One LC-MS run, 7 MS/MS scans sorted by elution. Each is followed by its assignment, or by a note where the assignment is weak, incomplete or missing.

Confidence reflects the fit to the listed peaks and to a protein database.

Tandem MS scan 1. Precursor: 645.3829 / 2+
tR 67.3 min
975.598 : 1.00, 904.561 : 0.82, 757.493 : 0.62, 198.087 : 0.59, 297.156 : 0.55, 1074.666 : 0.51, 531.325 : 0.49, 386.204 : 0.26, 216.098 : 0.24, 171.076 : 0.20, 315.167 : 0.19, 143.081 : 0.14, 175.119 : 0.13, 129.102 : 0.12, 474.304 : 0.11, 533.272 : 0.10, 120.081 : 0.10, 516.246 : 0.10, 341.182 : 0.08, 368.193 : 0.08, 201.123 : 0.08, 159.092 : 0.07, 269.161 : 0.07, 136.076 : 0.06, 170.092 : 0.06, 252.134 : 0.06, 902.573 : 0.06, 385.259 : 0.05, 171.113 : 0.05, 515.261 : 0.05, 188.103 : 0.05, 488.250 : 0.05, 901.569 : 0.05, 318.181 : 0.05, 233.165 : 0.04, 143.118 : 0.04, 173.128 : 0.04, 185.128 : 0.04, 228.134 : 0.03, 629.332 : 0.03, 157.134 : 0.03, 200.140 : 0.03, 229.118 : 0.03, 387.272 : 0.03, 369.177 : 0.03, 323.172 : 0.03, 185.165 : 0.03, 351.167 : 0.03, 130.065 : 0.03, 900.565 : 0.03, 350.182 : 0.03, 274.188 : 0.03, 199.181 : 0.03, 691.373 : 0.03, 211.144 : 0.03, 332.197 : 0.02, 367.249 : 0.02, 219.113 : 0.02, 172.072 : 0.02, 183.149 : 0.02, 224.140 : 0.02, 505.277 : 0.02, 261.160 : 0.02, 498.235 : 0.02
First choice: no reliable match

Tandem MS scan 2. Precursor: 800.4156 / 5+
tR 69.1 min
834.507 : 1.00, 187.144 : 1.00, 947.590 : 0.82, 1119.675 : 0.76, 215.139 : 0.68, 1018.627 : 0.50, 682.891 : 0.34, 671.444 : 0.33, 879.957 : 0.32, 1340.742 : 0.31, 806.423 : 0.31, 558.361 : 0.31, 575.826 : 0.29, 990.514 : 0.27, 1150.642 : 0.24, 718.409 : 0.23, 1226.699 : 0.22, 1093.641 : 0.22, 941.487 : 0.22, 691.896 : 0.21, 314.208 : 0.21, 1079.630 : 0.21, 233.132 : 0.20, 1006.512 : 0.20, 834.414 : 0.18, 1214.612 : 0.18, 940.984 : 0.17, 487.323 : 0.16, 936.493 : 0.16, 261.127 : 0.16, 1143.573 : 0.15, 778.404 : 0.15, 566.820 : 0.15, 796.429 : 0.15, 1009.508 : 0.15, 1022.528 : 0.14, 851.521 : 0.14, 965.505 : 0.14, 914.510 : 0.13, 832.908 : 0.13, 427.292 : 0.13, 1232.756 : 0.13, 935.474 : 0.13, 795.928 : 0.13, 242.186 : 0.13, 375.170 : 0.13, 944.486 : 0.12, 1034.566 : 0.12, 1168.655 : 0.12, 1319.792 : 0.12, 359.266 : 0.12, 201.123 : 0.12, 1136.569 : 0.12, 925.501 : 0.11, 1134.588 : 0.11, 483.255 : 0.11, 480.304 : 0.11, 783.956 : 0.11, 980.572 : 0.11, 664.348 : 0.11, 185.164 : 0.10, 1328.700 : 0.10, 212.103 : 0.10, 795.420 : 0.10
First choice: TLLSDVDRPHPKYNLMVMQFGQVLAHDISQTSSIR via the M+1 peak
Assignment confidence: 90%
Competing matches: none
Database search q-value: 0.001
Fragment assignments: 187.144 -> a2, 215.139 -> b2, 314.208 -> internal LLS, 664.348 -> y12++, 778.404 -> y7, 806.423 -> y15++, 879.957 -> y16++, 935.474 -> y17-NH3++, 940.984 -> b16++, 941.487 -> b16++ isotope, 990.514 -> b17++, 1006.512 -> y9, 1009.508 -> y18++, 1134.588 -> b10, 1143.573 -> y10, 1214.612 -> y11

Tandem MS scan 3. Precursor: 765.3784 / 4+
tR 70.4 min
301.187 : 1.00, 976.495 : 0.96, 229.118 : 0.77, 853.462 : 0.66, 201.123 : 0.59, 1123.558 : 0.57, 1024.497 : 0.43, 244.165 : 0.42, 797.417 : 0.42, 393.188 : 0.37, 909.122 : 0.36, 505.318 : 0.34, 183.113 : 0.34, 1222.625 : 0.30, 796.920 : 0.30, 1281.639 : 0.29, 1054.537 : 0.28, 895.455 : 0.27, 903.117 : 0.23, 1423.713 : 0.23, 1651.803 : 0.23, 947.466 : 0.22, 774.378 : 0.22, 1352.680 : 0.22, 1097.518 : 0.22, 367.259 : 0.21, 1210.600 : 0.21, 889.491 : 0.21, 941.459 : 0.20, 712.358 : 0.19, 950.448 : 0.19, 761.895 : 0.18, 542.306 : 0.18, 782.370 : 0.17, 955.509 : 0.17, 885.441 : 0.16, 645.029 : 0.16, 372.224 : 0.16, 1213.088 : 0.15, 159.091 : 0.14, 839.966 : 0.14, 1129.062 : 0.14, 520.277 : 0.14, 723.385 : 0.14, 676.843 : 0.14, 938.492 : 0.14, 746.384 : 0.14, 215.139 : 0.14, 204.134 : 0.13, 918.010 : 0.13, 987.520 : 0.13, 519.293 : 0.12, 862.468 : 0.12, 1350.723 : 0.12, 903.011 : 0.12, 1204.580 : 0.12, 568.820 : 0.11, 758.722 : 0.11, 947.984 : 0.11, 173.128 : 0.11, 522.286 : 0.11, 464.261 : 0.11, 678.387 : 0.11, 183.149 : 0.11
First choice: unassigned

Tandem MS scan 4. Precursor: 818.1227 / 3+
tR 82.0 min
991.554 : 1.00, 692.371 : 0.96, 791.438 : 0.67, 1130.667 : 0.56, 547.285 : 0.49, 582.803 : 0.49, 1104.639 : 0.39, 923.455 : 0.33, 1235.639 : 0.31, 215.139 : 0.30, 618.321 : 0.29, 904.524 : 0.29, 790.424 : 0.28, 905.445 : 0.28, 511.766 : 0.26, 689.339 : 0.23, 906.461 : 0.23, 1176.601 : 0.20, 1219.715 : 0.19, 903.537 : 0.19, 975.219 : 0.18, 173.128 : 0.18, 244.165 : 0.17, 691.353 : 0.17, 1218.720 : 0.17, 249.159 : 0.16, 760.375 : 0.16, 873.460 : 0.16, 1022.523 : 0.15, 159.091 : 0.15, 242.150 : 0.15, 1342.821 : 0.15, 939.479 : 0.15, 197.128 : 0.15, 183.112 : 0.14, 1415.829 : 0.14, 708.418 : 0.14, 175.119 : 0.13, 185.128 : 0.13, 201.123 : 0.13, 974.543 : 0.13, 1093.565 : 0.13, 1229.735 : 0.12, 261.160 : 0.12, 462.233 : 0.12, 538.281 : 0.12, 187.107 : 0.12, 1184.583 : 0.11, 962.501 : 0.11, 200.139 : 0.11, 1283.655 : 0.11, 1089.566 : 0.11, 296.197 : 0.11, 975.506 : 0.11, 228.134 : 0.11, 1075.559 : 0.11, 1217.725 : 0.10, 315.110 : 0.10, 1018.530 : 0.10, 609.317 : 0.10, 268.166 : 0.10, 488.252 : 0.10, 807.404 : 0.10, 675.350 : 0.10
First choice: EIH[+57.0215]STGAGLVAAALISIVPGYISR
Assignment confidence: 30%
Competing matches: none
Fragment assignments: 173.128 -> internal IS-CO, 175.119 -> y1, 183.112 -> internal IS-H2O, 185.128 -> internal AL, 197.128 -> internal VP, 201.123 -> internal IS, 215.139 -> a2, 242.150 -> internal AGL, 462.233 -> b9++, 511.766 -> b10++, 538.281 -> b11-H2O++, 547.285 -> b11++, 582.803 -> b12++, 609.317 -> b13-H2O++, 618.321 -> b13++, 675.350 -> y6-NH3, 692.371 -> y6, 791.438 -> y7, 904.524 -> y8, 905.445 -> b9-H2O, 923.455 -> b9, 991.554 -> y9, 1022.523 -> b10, 1075.559 -> b11-H2O, 1093.565 -> b11, 1104.639 -> y10, 1217.725 -> y11, 1235.639 -> b13

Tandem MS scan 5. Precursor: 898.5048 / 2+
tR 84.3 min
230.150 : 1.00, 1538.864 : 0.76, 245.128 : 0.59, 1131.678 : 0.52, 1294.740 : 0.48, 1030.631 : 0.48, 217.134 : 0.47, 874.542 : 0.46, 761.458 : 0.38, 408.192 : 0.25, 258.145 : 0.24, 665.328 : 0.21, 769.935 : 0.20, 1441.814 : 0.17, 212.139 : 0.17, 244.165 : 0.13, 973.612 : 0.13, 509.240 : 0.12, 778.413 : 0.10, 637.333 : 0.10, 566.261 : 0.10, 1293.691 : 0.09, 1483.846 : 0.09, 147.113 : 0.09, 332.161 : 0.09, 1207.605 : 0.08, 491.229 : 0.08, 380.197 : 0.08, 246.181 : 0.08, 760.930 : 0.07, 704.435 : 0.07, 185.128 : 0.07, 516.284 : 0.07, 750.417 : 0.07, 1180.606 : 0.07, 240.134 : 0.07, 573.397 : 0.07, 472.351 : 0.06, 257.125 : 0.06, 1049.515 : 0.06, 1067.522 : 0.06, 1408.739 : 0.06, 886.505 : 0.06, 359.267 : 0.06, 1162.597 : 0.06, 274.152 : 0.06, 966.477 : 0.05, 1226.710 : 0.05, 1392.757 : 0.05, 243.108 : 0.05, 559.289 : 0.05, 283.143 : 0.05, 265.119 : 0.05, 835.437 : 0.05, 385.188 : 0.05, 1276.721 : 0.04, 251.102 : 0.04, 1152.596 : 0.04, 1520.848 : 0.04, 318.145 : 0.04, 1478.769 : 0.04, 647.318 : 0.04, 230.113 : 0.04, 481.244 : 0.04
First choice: [+57.0215]-SLPFYTGVLGMTLLVK
Assignment confidence: 65%
Competing matches: none
Fragment assignments: 147.113 -> y1, 217.134 -> internal PF-CO, 230.150 -> a2, 240.134 -> b2-H2O, 245.128 -> internal PF, 246.181 -> y2, 258.145 -> b2, 265.119 -> internal YT, 359.267 -> y3, 408.192 -> internal PFY, 472.351 -> y4, 509.240 -> internal PFYT, 566.261 -> internal PFYTG, 573.397 -> y5, 637.333 -> a5, 647.318 -> b5-H2O, 665.328 -> b5, 704.435 -> y6, 760.930 -> y14-H2O++, 761.458 -> y7, 769.935 -> y14++, 874.542 -> y8, 973.612 -> y9, 1030.631 -> y10, 1131.678 -> y11, 1276.721 -> y12-H2O, 1294.740 -> y12, 1441.814 -> y13, 1520.848 -> y14-H2O, 1538.864 -> y14

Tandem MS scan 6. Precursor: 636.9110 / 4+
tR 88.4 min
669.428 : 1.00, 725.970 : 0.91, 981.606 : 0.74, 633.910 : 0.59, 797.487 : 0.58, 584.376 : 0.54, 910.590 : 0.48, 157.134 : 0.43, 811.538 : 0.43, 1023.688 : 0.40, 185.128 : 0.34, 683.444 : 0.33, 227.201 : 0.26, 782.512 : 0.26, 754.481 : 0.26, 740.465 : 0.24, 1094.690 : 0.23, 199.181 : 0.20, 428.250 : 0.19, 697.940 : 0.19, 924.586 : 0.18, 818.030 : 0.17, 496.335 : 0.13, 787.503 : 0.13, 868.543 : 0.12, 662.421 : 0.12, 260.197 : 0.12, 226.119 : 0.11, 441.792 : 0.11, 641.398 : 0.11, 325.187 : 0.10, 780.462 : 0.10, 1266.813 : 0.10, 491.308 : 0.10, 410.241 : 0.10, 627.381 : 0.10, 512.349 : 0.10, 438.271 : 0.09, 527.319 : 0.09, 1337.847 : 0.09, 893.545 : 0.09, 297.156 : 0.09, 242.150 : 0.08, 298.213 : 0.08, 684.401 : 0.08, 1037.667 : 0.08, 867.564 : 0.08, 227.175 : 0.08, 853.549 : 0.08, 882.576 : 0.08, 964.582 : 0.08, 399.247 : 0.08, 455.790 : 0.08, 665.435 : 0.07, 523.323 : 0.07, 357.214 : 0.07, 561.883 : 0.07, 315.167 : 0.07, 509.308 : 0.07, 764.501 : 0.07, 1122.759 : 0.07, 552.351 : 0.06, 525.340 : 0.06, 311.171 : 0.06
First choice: ALLSK[+57.0215]GLGLAIIAGSVLVKVPQVLK
Assignment confidence: 70%
Competing matches: none
Fragment assignments: 157.134 -> a2, 185.128 -> b2, 199.181 -> internal LL-CO, 226.119 -> internal PQ, 227.175 -> internal LL, 242.150 -> internal GLA, 260.197 -> y2, 298.213 -> b3, 315.167 -> internal AGSV, 325.187 -> internal VPQ, 357.214 -> internal GSVL, 399.247 -> b8++, 438.271 -> internal PQVL, 455.790 -> b9++, 491.308 -> b10++, 512.349 -> y9++, 552.351 -> b5-H2O, 561.883 -> y10++, 584.376 -> y5, 627.381 -> b6, 633.910 -> y12++, 669.428 -> y13++, 683.444 -> y6, 725.970 -> y14++, 740.465 -> b7, 780.462 -> b8-NH3, 782.512 -> y15++, 787.503 -> y23+++, 797.487 -> b8, 811.538 -> y7, 893.545 -> b9-NH3, 964.582 -> b10-NH3, 981.606 -> b10, 1023.688 -> y9, 1094.690 -> b11, 1122.759 -> y10, 1266.813 -> y12, 1337.847 -> y13

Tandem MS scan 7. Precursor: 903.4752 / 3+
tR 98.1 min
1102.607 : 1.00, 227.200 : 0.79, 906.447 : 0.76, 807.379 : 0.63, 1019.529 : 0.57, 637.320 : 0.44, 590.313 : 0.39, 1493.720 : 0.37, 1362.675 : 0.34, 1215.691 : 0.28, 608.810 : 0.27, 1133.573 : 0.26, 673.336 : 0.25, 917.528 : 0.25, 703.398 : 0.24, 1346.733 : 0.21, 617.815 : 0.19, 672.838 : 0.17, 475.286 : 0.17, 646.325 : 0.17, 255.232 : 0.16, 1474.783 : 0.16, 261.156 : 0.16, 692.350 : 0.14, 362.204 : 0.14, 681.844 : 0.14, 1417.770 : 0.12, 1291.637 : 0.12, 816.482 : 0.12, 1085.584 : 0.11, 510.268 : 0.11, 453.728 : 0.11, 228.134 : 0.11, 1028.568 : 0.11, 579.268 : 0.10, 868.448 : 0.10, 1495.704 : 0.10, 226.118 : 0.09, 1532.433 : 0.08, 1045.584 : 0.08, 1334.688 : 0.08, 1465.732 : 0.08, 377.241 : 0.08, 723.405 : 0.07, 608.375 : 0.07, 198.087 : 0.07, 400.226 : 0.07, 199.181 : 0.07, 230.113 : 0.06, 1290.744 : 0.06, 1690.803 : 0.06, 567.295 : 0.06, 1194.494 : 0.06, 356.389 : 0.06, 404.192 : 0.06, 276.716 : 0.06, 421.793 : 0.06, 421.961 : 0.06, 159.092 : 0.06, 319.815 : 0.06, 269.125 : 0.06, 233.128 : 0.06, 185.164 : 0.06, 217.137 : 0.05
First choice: [+57.0215]-RYAMLDVLNTGAMIGQTLIDLTNK
Assignment confidence: 35%
Competing matches: RYAM[+57.0215]LDVLNTGAMIGQTLIDLTNK (prob. 15%)
These differ only in where the modification sits.
Fragment assignments (top candidate): 228.134 -> internal LN, 230.113 -> internal QT, 261.156 -> y2, 362.204 -> y3, 400.226 -> y7-NH3++, 404.192 -> b6++, 453.728 -> b7++, 475.286 -> y4, 510.268 -> b8++, 567.295 -> b9++, 579.268 -> b4, 590.313 -> y5, 608.810 -> b10-H2O++, 617.815 -> b10++, 637.320 -> b11-H2O++, 646.325 -> b11++, 672.838 -> b12-H2O++, 673.336 -> b12-NH3++, 681.844 -> b12++, 692.350 -> b5, 703.398 -> y6, 807.379 -> b6, 816.482 -> y7, 906.447 -> b7, 917.528 -> y8, 1019.529 -> b8, 1028.568 -> y9-NH3, 1045.584 -> y9, 1085.584 -> y10-NH3, 1102.607 -> y10, 1133.573 -> b9, 1215.691 -> y11, 1291.637 -> b11, 1334.688 -> a12, 1346.733 -> y12, 1362.675 -> b12, 1417.770 -> y13, 1465.732 -> a13, 1474.783 -> y14, 1493.720 -> b13

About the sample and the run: Taxonomy: Drosophila melanogaster. Conditions of this sample: material: ovary; genotype: transgenic Zucchini-TurboID; treatment: bait: Zucchini-TurboID; extract: streptavidin-enriched biotinylated peptides. Proteins were digested with trypsin. Tandem mass spectra were obtained on Orbitrap Eclipse by means of HCD fragmentation.